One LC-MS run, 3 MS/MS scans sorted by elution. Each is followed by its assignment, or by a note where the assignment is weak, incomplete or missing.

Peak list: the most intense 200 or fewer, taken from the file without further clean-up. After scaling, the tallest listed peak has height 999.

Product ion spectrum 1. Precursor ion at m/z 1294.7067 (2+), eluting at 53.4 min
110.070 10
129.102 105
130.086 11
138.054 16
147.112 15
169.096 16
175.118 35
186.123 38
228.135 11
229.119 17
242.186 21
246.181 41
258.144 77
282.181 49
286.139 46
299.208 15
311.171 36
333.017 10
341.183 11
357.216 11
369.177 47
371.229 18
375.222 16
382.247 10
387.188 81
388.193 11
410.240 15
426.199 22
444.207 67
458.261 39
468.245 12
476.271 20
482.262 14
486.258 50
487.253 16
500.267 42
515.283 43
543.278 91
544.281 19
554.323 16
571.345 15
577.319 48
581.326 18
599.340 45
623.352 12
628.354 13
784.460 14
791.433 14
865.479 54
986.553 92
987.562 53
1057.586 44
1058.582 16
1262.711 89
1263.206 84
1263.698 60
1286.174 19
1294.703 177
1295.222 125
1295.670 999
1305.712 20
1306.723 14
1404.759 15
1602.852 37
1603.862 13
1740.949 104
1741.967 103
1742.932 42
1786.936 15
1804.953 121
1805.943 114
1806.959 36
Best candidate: [Carbamidomethyl]-VETGVLKPGM[Oxidation]VVTFAPVNVTTEVK - moderate, 70%
Fragment ions: 129.102: a1 | 130.086: y1-NH3 | 147.112: y1 | 169.096: AP internal | 229.119: EV internal | 242.186: LK internal | 246.181: y2 | 258.144: a2 | 286.139: b2 | 311.171: PVN internal | 357.216: y3-H2O | 369.177: b3-H2O | 371.229: TGVL internal | 375.222: y3 | 387.188: b3 | 388.193: b3 isotope | 410.240: PVNV internal | 426.199: b4-H2O | 444.207: b4 | 458.261: y4-H2O | 476.271: y4 | 515.283: a5 | 543.278: b5 | 544.281: b5 isotope | 577.319: y5 | 784.460: b7 | 986.553: y9 | 987.562: y9 isotope | 1057.586: y10 | 1058.582: y10 isotope | 1262.711: parent-CH4SO 2+ | 1263.206: parent-CH4SO 2+ isotope | 1263.698: parent-CH4SO 2+ 2nd isotope | 1286.174: parent-NH3 2+ | 1294.703: parent 2+ | 1305.712: y12 | 1306.723: y12 isotope | 1404.759: y13 | 1602.852: b15 | 1603.862: b15 isotope | 1740.949: y17-CH4SO | 1741.967: y17-CH4SO isotope | 1786.936: y17-H2O | 1804.953: y17 | 1805.943: y17 isotope | 1806.959: y17 2nd isotope

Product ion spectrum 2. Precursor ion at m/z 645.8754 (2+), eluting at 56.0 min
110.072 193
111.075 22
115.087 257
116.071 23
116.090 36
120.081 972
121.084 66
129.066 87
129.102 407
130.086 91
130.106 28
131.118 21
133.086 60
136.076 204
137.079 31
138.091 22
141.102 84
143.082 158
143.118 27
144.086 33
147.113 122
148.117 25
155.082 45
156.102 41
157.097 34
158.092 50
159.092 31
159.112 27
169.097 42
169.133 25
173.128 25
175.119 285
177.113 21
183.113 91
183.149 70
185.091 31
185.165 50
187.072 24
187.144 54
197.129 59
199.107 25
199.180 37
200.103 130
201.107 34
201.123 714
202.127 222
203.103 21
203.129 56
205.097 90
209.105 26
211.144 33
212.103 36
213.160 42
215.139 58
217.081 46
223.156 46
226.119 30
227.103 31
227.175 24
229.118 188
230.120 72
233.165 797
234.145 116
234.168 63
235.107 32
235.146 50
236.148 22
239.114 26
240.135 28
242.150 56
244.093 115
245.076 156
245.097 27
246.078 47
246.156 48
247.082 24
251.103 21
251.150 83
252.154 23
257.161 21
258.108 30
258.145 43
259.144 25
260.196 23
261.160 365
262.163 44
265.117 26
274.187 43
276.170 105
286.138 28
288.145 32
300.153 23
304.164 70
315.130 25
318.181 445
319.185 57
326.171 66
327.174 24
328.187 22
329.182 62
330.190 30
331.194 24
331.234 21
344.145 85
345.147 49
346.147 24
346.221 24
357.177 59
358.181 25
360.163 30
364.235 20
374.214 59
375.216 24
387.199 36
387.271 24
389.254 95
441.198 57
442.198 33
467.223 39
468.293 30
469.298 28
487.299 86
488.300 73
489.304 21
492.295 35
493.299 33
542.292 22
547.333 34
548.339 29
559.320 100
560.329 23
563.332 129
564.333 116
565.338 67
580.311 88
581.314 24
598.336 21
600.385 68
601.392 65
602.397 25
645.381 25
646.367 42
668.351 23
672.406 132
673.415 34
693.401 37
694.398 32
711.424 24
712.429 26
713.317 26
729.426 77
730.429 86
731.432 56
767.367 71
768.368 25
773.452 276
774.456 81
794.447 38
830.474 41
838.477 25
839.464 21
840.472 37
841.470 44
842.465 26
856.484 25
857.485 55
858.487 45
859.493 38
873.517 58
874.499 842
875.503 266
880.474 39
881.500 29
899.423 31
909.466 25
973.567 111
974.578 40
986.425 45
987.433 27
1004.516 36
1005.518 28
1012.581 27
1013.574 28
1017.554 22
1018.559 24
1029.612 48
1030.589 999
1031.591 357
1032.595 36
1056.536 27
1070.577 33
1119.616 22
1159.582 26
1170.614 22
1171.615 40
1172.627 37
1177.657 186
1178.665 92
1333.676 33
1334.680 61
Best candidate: IFGVTTLD[Carbamidomethyl]IVR - moderate, 75%
Fragment ions: 120.081: immonium F | 121.084: immonium F isotope | 129.102: GV-CO internal | 130.106: GV-CO internal isotope | 157.097: GV internal | 158.092: y1-NH3 | 173.128: VT-CO internal | 175.119: y1 | 183.113: VT-H2O internal | 185.091: TT-H2O internal | 185.165: IV-CO internal | 187.144: TL-CO internal | 197.129: TL-H2O internal | 201.123: VT internal | 202.127: VT internal isotope | 203.103: TT internal | 203.129: VT internal 2nd isotope | 205.097: FG internal | 213.160: IV internal | 215.139: TL internal | 233.165: a2 | 234.168: a2 isotope | 240.135: GVT-H2O internal | 257.161: y2-NH3 | 258.145: GVT internal | 261.160: b2 | 262.163: b2 isotope | 274.187: y2 | 286.138: LD[Carbamidomethyl] internal | 304.164: FGV internal | 318.181: b3 | 319.185: b3 isotope | 387.271: y3 | 542.292: y4-NH3 | 559.320: y4 | 560.329: y4 isotope | 672.406: y5 | 673.415: y5 isotope | 773.452: y6 | 774.456: y6 isotope | 856.484: y7-H2O | 874.499: y7 | 875.503: y7 isotope | 973.567: y8 | 974.578: y8 isotope | 1012.581: y9-H2O | 1017.554: b9 | 1018.559: b9 isotope | 1030.589: y9 | 1031.591: y9 isotope | 1032.595: y9 2nd isotope | 1177.657: y10 | 1178.665: y10 isotope

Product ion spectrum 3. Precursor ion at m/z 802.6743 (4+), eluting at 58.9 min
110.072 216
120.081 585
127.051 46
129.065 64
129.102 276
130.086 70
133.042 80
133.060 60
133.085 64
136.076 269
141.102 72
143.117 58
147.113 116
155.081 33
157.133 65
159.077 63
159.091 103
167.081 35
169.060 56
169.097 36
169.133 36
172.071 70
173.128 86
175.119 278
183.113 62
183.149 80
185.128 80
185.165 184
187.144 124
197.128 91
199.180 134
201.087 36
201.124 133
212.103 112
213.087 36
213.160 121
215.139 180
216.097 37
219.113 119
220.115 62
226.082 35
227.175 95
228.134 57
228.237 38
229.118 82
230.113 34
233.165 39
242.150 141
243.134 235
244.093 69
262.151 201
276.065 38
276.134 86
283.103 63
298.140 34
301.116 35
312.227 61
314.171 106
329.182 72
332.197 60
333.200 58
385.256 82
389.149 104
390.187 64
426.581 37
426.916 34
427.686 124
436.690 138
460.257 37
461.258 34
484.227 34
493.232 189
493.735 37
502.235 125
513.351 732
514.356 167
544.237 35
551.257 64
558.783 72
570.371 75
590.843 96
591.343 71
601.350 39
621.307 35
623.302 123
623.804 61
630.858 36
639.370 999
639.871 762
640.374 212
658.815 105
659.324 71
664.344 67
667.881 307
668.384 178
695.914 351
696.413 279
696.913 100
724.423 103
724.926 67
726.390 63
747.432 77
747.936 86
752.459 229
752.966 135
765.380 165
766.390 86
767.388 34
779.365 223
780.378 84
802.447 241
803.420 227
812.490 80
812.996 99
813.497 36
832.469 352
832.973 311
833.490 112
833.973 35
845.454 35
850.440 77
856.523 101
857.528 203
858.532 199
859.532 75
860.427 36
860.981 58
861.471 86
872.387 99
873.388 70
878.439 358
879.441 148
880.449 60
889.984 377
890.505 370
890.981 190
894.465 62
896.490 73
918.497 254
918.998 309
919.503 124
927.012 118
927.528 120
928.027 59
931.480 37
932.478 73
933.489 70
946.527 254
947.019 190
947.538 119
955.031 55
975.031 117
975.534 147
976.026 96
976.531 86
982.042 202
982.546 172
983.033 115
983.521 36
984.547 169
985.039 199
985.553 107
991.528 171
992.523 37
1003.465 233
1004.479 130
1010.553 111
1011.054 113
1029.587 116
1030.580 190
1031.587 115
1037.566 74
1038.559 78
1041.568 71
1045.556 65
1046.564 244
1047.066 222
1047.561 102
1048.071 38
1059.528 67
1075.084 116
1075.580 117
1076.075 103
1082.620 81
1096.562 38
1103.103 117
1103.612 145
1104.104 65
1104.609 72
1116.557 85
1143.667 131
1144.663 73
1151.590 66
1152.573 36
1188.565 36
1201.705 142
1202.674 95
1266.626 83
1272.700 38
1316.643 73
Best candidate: unassigned

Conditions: In terms of species, the sample is from Homo sapiens. Flag immunoprecipitation from 293T cells overexpressing Flag-EV or Flag-CaMKK2; SDS-PAGE separation, in-gel digestion, peptide extraction; LC-MS/MS on Q Exactive; Proteome Discoverer 2.1. Protein cleavage by trypsin. Acquisition: HCD on Q Exactive.